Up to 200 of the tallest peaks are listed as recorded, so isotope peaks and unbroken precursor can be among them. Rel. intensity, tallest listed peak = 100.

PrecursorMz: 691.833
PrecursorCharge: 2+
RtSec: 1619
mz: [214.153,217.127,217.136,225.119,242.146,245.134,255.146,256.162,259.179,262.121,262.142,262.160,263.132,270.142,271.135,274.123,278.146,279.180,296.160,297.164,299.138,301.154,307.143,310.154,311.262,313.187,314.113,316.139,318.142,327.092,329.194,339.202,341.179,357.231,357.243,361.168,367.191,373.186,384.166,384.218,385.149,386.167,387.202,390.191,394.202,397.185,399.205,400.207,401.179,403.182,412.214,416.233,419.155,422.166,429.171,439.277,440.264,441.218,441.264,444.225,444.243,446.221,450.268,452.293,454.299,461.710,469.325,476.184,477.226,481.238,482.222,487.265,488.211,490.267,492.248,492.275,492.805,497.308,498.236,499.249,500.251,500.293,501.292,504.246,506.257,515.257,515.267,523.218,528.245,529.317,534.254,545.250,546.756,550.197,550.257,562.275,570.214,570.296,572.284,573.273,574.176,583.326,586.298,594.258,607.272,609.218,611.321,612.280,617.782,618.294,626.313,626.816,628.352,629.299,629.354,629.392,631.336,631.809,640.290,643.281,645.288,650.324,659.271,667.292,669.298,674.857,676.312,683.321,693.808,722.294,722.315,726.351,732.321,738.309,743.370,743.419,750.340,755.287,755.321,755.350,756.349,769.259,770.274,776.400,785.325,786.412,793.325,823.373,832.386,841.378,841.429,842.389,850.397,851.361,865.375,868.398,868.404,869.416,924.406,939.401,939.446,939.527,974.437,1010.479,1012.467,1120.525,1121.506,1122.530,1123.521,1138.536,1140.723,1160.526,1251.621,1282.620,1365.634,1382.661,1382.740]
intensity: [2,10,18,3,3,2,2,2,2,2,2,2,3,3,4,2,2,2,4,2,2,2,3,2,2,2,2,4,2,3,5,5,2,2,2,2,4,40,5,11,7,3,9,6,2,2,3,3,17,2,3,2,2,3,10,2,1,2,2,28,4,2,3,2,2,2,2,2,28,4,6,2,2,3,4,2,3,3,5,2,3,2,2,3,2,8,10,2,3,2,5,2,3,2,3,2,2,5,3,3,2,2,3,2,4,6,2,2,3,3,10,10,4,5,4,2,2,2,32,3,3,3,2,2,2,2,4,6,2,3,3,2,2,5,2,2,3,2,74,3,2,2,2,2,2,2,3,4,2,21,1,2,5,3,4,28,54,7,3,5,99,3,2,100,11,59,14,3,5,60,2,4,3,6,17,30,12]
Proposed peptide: MLQAAIDYSQDK (secure)
PTMs: none
Cleavages seen: 10 of 11
Neutral mass: 1381.651 Da
Peptide ends: one end was not made by the enzyme
Residues whose order the peaks leave open: D11-K12
Peak assignments:
1010.479  y9
939.446  y8
755.321  y6
1138.536  y10
1120.525  y10-H2O
868.404  y7
373.186  b3
640.290  y5
1382.661  precursor
477.226  y4
444.225  b4
217.136  a2
1121.506  y10-NH3
626.816  y11(2+) isotope
515.267  b5
626.313  y11(2+)
390.191  y3
683.321  precursor-NH3(2+)
498.236  b5-NH3
850.397  y7-H2O
628.352  b6
1251.621  y11
851.361  y7-NH3
461.710  y8-NH3(2+)
416.233  a4
726.351  b7-NH3
262.142  y2
611.321  b6-NH3
245.134  b2
313.187  int. LQA
743.370  b7

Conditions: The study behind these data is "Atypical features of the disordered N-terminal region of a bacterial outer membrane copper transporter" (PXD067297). Sample organism: Caulobacter vibrioides NA1000. Recorded for this sample: strain: NA1000; medium: PYE. Protein cleavage by trypsin. Analysis was carried out on timsTOF Pro.